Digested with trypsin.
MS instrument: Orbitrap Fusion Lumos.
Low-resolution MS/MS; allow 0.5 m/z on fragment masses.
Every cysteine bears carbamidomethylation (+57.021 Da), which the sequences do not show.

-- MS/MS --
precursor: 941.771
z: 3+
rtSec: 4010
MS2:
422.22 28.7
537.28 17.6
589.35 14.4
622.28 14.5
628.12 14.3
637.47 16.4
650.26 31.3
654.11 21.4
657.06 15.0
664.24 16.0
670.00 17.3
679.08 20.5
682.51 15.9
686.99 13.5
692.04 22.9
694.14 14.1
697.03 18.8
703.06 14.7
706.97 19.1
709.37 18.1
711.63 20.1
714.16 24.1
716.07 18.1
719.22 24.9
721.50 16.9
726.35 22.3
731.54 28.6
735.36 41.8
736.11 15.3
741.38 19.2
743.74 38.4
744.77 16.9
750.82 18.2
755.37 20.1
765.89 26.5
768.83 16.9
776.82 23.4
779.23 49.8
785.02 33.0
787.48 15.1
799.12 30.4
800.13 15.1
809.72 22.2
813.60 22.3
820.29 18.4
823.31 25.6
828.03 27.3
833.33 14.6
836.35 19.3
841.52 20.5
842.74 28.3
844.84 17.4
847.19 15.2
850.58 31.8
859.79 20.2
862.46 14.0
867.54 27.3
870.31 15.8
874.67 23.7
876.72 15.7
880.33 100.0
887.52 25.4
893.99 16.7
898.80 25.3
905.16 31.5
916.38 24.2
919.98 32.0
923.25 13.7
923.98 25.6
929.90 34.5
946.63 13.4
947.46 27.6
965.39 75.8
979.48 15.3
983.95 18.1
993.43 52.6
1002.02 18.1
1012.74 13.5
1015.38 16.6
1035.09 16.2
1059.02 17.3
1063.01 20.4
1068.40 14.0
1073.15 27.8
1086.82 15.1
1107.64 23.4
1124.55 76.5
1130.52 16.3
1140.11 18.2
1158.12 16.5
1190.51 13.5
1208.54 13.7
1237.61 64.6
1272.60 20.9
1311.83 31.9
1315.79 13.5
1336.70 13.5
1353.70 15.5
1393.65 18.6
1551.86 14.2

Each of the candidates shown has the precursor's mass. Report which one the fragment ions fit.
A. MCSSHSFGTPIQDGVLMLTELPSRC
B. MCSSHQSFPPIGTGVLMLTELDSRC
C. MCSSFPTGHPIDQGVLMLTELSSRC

Result: B, MCSSHQSFPPIGTGVLMLTELDSRC.

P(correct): 0.99
Explained peaks: y3 = 422.22, y4 = 537.28, y5 = 650.26, b13^2 = 716.07, b14-H2O^2 = 735.36, y6 = 779.23, b15-H2O^2 = 785.02, b16^2 = 850.58, y7 = 880.33, y17^2 = 929.90, b8 = 965.39, y8 = 993.43, y9 = 1124.55, y10 = 1237.61, b11 = 1272.60, y11 = 1336.70, y12 = 1393.65, y14 = 1551.86